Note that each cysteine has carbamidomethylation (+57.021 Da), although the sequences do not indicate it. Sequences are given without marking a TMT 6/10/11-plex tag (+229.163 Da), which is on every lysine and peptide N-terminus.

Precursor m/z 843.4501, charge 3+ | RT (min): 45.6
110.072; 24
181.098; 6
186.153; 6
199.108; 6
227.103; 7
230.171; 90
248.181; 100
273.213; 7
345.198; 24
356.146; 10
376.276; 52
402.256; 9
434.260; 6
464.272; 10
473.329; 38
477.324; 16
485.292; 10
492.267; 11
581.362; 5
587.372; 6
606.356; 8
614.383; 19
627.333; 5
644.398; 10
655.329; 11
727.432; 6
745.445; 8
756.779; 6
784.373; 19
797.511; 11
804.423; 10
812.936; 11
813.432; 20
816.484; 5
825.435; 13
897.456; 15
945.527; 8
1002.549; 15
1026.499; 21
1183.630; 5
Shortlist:
  FGPLTAEGITEPTNAADHTK	99%
Mass error: -1.6 ppm | Intensity explained: 40% | Bonds covered: 10 of 19 | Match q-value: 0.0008 | Stretches of unproven order: F1-G2, P3-L4, I9-E11, P12-D17
Annotation:
- 376.276: y1
- 477.324: y2
- 614.383: y3
- 1183.630: y9
- 434.260: b2
- 644.398: b4
- 745.445: b5
- 816.484: b6
- 945.527: b7
- 1002.549: b8
- 727.432: b5-18
- 110.072: immonium H
- 230.171: cleaved tag

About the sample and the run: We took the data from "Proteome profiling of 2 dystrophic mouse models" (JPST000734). Taxonomy: Mus musculus. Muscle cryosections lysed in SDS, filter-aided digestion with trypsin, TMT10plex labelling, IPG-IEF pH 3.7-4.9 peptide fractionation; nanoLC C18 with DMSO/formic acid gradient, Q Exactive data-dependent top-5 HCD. Sample details: strain: C57BL/6 background; material: tibialis anterior muscle; health: mixed: healthy and Duchenne muscular dystrophy models; time: 80 weeks of age; multiplexed genotypes: wild type, mdx, mdx52 (3 mice each); fraction: IEF fraction 59. The sample was digested using trypsin. Acquired on Q Exactive with HCD.